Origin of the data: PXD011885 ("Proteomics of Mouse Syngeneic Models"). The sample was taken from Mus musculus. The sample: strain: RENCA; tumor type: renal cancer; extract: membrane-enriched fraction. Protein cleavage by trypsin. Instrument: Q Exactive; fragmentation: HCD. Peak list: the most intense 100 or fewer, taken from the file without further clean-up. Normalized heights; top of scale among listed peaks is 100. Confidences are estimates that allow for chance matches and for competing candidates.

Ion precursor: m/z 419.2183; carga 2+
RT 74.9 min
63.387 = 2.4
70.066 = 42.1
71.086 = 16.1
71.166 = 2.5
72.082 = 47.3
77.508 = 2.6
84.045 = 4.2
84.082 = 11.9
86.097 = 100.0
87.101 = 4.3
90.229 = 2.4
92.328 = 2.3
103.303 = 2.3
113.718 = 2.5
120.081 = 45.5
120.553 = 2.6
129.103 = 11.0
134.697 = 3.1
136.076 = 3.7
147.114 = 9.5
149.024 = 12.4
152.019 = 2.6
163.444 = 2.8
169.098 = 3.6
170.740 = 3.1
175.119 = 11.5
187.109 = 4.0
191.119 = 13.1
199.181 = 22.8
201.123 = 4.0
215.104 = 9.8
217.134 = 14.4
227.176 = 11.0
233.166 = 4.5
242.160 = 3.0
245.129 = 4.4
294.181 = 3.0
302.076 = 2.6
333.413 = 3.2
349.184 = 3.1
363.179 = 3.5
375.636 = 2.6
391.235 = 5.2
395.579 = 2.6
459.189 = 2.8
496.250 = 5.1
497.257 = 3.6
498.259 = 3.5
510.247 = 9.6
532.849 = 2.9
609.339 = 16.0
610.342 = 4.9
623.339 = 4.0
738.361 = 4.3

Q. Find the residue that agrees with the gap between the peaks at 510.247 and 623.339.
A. The gap equals 113.092 and corresponds to leucine or isoleucine (L/I), which has a residue mass of 113.084.

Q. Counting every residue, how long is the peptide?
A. Residues: 7.

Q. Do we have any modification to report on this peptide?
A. Nope.

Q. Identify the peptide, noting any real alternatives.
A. VDLFMGR (prob. 0.98)

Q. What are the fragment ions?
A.
- y1, 175.119
- y3, 363.179
- y4, 510.247
- y5, 623.339
- y6, 738.361
- b2, 215.104
- a2, 187.109
- immonium V, 72.082
- immonium L/I, 86.097
- immonium F, 120.081
- immonium L/I 13C, 87.101

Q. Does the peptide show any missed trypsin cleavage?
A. Missed sites: 0.

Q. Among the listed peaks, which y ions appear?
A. y1, y3, y4, y5 and y6.

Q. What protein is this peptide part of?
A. Hepatocyte growth factor receptor (Met, P16056), residues 426 to 432.

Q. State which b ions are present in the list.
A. b2.